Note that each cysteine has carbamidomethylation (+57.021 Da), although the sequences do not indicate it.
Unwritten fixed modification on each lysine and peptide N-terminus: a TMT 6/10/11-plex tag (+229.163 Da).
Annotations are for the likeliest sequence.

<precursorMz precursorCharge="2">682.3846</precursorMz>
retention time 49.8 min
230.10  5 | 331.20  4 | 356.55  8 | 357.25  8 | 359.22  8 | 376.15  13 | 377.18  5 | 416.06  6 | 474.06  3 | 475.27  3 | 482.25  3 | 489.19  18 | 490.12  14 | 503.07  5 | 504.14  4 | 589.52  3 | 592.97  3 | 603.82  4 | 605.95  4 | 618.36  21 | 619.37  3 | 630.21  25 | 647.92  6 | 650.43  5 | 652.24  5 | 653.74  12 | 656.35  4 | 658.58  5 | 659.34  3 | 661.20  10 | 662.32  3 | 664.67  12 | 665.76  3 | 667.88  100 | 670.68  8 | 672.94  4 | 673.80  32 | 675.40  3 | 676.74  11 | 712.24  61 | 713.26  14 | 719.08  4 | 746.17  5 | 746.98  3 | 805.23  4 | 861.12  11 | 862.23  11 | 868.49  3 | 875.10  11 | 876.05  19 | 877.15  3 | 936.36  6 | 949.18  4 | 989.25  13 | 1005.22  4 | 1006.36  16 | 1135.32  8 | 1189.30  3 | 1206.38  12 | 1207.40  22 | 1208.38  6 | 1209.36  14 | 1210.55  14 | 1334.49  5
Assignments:
- a1, 331.20
- b1, 359.22
- y1, 376.15
- b2, 416.06
- y2, 489.19
- b3, 503.07
- y3, 618.36
- y3 isotope, 619.37
- b5, 746.17
- b5 isotope, 746.98
- y5, 861.12
- b6, 875.10
Matches:
- EGSGWELK: near certain
Modified residues: only the fixed ones
Calculated monoisotopic mass: 1362.7549 Da
Matched intensity: 16%
Cleavages seen: 6 of 7
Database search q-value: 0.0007
Species: Mus musculus
Observed mass: 1362.755 Da

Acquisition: Source species: Mus musculus. The peptides result from digestion with trypsin. Fragmentation method: CID. Fragment masses are of low resolution, good to about 0.5 m/z.